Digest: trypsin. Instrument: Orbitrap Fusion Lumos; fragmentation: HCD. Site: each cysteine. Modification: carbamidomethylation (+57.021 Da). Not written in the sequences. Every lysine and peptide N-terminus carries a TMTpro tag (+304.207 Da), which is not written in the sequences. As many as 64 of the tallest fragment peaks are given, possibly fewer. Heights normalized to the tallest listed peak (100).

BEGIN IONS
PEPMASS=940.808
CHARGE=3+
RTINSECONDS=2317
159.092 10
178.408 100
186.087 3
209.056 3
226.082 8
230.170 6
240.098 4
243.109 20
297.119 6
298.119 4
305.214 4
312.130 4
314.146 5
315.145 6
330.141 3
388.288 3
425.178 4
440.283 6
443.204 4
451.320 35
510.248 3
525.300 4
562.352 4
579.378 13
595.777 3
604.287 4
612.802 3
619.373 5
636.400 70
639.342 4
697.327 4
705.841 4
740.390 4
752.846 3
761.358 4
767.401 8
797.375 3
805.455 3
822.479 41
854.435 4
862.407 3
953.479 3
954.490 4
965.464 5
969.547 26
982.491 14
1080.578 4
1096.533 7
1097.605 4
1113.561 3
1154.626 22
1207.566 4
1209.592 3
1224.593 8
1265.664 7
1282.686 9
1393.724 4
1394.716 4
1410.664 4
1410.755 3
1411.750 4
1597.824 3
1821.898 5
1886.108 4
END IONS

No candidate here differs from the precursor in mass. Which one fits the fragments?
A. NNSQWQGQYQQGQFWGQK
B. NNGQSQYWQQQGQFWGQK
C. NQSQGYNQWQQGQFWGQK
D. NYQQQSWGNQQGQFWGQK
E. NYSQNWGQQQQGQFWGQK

C
Matches (b and y ions) = 10 for A, 11 for B, 13 for C, 10 for D and 10 for E.

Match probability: 0.99
Identified fragments: 451.320 is y1, 579.378 is y2, 636.400 is y3, 822.479 is y4, 969.547 is y5, 1097.605 is y6, 1154.626 is y7, 1282.686 is y8, 1410.755 is y9, 982.491 is b6, 1096.533 is b7, 1224.593 is b8, 1410.664 is b9, 562.352 is y2-NH3, 619.373 is y3-NH3, 805.455 is y4-NH3, 1080.578 is y6-NH3, 1265.664 is y8-NH3, 1393.724 is y9-NH3, 854.435 is y11-NH3++, 1821.898 is y12-NH3, 965.464 is b6-NH3, 1207.566 is b8-NH3, 954.490 is a6, 186.087 is QG internal, 243.109 is NQ internal, 314.146 is QQG internal, 315.145 is QW internal, 443.204 is QWQ internal, 159.092 is imm. W, 305.214 is intact tag, 1394.716 is y9-NH3 isotope, 1411.750 is y9 isotope